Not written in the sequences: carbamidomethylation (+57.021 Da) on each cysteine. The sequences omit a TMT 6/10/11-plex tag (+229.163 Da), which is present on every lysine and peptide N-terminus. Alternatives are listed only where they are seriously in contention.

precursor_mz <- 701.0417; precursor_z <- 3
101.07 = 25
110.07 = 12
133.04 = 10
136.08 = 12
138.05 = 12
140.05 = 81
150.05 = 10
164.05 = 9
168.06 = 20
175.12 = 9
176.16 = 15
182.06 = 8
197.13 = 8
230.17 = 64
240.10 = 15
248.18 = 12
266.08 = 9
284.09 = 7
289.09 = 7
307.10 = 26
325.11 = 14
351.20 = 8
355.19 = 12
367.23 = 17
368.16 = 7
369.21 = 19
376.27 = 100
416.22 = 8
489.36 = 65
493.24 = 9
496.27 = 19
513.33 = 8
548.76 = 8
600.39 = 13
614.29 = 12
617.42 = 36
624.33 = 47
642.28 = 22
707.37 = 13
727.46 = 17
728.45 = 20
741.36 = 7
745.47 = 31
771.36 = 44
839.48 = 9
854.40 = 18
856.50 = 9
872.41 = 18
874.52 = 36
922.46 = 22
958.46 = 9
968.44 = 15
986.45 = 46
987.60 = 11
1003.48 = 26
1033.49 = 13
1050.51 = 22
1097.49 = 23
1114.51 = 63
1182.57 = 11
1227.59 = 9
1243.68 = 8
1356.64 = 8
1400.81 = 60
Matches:
* HEQM(ox)TNQLEQQLK - 99%
Modified residues: oxidation on M4
Share of listed intensity explained: 62%
Cleavages seen: 12 of 12
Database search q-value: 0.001
Source protein: Septin (NEMVEDRAFT_v1g172695, A7SP25)
Location: 359-371
Protein's organism: Nematostella vectensis
Measured neutral mass: 2100.103 Da
Peak identities:
376.27	y1
489.36	y2
617.42	y3
745.47	y4
874.52	y5
987.60	y6
367.23	b1
496.27	b2
624.33	b3
771.36	b4
872.41	b5
986.45	b6
1114.51	b7
1227.59	b8
1356.64	b9
600.39	y3-NH3
727.46	y4-H2O
728.45	y4-NH3
856.50	y5-H2O
707.37	b4-CH4SO
854.40	b5-H2O
922.46	b6-CH4SO
968.44	b6-H2O
1050.51	b7-CH4SO
1097.49	b7-NH3
548.76	b7-H2O++
958.46	a6
101.07	Q immonium
110.07	H immonium
230.17	whole tag

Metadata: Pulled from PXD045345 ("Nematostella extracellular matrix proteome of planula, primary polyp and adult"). The sample analysed here came from Nematostella vectensis. Recorded for this sample: material: decellularized mesoglea (extracellular matrix). The digestion used trypsin. Instrument of acquisition: Q Exactive.